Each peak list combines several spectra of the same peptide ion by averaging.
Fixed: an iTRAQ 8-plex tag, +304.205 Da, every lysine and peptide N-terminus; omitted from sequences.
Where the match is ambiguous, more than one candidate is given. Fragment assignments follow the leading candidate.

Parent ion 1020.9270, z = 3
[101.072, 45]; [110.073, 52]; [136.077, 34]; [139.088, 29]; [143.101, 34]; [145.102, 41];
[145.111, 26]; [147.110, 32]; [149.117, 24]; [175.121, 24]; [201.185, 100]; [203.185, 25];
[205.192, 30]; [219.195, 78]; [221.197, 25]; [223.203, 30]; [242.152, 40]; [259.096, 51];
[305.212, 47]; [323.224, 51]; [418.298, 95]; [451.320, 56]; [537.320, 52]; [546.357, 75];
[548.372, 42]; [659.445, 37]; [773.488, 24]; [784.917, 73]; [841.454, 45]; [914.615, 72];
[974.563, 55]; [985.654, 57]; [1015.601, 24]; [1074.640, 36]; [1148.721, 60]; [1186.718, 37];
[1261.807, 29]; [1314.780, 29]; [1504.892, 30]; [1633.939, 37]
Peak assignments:
101.072 → immonium Q
136.077 → immonium Y
242.152 → QI internal
305.212 → whole tag
418.298 → b1
451.320 → y1
546.357 → b2
548.372 → y2
659.445 → b3
773.488 → b4
914.615 → y5
974.563 → b6
985.654 → y6
1148.721 → y7
1186.718 → b8
1261.807 → y8
1314.780 → b9
1504.892 → y10
1633.939 → y11
Putative IDs:
1. LQINSNVLQIENELYAPIRPK (0.99)
Formula: C124[13C]14H230N36[15N]2O39
Calculated monoisotopic mass: 3059.7593 Da
Bond coverage: 15 of 20
Protein's organism: Escherichia coli

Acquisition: Organism(s): Escherichia coli. Fragmented using HCD.